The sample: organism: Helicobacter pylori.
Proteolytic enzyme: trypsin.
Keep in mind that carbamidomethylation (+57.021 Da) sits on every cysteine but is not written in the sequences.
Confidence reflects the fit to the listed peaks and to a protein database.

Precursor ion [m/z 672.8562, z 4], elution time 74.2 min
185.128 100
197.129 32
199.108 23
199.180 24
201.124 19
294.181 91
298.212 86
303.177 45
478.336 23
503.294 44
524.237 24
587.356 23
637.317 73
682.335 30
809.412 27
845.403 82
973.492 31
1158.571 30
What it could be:
1) ALIIQGVSNVAQSHTAYNALLDDFK	uncertain
Observed mass: 2687.396 Da
Ions assigned: b(2) (185.128), y(2) (294.181), b(3) (298.212), y(4) (524.237), y(5) (637.317)